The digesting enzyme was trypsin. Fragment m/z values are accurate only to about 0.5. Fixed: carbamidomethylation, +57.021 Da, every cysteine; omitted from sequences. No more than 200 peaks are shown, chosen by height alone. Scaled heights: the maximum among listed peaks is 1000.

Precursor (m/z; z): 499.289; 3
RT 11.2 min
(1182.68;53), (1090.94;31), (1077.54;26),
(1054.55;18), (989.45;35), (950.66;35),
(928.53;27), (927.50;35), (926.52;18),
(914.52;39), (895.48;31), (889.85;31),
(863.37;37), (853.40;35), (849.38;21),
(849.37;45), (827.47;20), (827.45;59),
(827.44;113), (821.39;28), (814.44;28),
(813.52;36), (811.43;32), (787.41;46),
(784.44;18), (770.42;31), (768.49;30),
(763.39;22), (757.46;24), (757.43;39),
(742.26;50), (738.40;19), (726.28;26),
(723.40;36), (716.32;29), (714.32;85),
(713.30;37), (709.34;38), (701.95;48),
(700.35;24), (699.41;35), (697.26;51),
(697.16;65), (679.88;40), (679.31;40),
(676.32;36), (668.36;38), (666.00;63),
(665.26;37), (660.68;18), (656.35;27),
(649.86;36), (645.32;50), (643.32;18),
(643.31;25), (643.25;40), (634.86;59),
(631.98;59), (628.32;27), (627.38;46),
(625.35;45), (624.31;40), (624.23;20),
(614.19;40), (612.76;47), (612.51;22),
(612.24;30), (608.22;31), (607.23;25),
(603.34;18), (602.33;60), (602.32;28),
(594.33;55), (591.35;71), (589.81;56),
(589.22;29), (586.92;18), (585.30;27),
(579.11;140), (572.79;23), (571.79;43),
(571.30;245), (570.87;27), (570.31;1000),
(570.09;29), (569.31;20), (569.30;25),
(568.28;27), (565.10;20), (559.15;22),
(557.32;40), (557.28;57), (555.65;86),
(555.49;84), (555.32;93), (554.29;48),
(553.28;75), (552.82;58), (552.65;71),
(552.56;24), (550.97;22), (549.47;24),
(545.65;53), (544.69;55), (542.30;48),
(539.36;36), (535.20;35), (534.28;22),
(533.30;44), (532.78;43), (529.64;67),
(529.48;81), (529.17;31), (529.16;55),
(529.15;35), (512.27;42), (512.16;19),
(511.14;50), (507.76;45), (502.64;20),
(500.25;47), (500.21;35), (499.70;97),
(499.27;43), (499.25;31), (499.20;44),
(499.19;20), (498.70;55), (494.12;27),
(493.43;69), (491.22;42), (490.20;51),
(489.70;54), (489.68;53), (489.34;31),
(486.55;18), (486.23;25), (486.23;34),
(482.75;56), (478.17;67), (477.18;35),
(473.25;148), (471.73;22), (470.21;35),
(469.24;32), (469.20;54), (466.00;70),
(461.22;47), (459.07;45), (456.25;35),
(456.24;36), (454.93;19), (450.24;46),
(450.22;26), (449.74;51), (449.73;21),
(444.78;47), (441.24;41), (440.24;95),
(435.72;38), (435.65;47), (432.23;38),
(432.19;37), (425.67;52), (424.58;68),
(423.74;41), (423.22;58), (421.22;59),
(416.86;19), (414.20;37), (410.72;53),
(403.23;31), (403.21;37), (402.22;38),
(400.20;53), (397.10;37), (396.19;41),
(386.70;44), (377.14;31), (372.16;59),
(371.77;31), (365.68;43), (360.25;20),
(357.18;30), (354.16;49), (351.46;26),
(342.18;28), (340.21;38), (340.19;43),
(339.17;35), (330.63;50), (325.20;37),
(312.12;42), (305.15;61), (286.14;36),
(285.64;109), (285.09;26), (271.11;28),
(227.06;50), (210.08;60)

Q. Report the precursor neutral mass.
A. Take the m/z, subtract 1.00728, multiply what remains by 3, and you get 1494.845 Da.

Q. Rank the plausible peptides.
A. K(+114.04)EVVEKVPAVQR, probability 0.90 / KEVVEK(+114.04)VPAVQR, probability 0.05
The doubt is over which residue is modified.

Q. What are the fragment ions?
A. 402.22 y3, 473.25 y4, 372.16 b2, 699.41 b5, 827.44 b6, 285.64 b4^2+ or y5^2+, 570.31 y5 or b4

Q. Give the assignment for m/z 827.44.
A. It is b6 at m/z 827.44: the first 6 residues (KEVVEK), charge 1+.

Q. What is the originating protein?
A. 40S small subunit ribosomal protein uS11 (A0A7L5NT04), residues 6 to 17.

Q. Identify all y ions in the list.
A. y3 and y4.

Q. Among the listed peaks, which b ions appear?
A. b2, b5 and b6.